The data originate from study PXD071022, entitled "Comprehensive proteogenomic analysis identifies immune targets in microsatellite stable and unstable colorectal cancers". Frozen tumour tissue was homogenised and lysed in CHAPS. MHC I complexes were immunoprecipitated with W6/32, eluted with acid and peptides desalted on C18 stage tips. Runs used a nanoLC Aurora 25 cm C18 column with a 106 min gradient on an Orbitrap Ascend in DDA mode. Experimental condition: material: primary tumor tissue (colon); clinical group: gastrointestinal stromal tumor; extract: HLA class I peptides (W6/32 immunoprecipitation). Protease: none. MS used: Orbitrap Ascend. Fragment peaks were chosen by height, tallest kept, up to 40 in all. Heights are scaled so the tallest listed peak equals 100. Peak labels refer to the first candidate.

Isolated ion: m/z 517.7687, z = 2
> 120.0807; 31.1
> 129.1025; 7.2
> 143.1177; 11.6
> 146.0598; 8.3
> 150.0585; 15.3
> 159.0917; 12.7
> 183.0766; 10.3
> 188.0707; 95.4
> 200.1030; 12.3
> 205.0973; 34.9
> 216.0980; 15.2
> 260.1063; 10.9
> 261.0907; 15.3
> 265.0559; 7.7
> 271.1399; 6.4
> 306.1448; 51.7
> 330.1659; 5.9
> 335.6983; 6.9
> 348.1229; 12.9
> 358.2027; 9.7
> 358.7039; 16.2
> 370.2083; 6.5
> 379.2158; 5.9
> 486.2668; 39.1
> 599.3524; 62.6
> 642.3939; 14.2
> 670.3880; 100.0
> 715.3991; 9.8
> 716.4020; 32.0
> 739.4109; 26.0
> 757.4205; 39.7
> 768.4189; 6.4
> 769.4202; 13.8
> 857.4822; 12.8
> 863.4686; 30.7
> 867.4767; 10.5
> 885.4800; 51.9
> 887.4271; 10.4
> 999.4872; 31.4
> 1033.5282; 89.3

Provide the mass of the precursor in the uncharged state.
1033.523 Da, which is the difference m/z − 1.00728 multiplied by 2.

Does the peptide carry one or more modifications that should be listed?
Modifications to report: none.

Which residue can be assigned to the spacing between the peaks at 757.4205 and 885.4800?
Observed difference: 128.0595. Matching residue: glutamine (Q). Residue mass: 128.0586.

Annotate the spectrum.
150.0585 y(1)
486.2668 b(4)
599.3524 b(5)
670.3880 b(6)
335.6983 b(6)(2+)
757.4205 b(7)
379.2158 b(7)(2+)
885.4800 b(8)
260.1063 y(2)-H2O
261.0907 y(2)-NH3
348.1229 y(3)-NH3
739.4109 b(7)-H2O
370.2083 b(7)-H2O(2+)
867.4767 b(8)-H2O
642.3939 a(6)
857.4822 a(8)
330.1659 internal-LTD

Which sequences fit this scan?
* RLTDLASQM, probability 0.99

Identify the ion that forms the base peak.
The peak at m/z 670.3880 comes from b(6), that is, the first 6 residues (RLTDLA), charge 1+.

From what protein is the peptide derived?
SPATS2-like protein (SPATS2L, Q9NUQ6), residues 298 to 306.

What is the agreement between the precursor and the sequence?
m/z (calc) = 517.7686; error = +0.2 ppm.